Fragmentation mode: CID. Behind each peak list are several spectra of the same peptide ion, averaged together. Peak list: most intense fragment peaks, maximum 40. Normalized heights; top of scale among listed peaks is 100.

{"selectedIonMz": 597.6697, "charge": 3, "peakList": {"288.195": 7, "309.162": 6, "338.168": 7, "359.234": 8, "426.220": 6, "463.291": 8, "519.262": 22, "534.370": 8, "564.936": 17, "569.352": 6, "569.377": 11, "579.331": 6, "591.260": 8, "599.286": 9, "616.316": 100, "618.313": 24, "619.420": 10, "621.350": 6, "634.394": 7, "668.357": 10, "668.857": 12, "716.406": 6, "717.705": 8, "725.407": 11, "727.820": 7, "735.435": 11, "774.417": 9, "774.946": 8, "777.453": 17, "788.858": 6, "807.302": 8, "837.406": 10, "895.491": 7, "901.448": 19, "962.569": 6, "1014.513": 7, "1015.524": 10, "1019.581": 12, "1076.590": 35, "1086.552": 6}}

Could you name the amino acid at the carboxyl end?
Arginine, symbol R.

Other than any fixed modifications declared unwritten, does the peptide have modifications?
Yes, specifically carbamidomethylation on C14.

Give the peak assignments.
288.195	y(2) +LR
359.234	y(3) +A
519.262	y(4) +C[Carbamidomethyl]
616.316	y(5) +P
901.448	y(8) +EGV
1014.513	y(9) +L
668.357	y(12)(2+) +LHA
774.417	y(14)(2+) +VL
569.352	b(6)
777.453	b(8) +HA
1019.581	b(10) +LE
1076.590	b(11) +G
599.286	y(5)-NH3
579.331	b(12)-H2O(2+)
463.291	int VLLH
668.857	y(12)(2+)+i

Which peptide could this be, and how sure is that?
* GSVVLLHALEGVPC[Carbamidomethyl]ALR 99%

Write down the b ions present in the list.
b6, b8, b10 and b11.

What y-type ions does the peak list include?
y2, y3, y4, y5, y8, y9, y12 and y14.